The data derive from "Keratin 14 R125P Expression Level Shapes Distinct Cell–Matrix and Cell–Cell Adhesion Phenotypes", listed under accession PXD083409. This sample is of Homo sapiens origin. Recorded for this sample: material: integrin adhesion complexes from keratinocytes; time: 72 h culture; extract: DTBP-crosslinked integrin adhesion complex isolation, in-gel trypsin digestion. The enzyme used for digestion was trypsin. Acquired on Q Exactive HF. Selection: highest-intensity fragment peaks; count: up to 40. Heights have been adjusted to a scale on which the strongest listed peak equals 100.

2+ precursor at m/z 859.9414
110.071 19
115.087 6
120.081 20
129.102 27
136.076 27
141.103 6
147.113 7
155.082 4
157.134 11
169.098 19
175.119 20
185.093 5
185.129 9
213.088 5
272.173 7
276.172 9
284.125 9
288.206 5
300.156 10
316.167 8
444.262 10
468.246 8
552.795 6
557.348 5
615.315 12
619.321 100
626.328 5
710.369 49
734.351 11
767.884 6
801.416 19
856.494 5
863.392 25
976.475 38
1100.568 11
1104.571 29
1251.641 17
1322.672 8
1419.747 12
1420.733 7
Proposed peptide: ALDPAFKIEDPYSPR 0.99
Elemental formula: C79H119N19O24; Calculated mass: 1717.8675 Da; Explained intensity: 82%; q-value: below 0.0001; Species: Homo sapiens
What each peak is: 120.081 F immonium; 136.076 Y immonium; 141.103 internal PA-CO; 157.134 a2; 169.098 internal PA; 175.119 y1; 185.093 internal SP; 185.129 b2; 213.088 internal DP; 272.173 y2; 276.172 internal FK; 284.125 internal DPA; 300.156 b3; 316.167 internal PAF; 444.262 internal PAFK; 468.246 b5; 557.348 internal PAFKI; 615.315 b6; 619.321 y5; 626.328 y10²⁺; 710.369 y12²⁺; 734.351 y6; 767.884 y13²⁺; 856.494 b8; 863.392 y7; 976.475 y8; 1100.568 b10; 1104.571 y9; 1251.641 y10; 1322.672 y11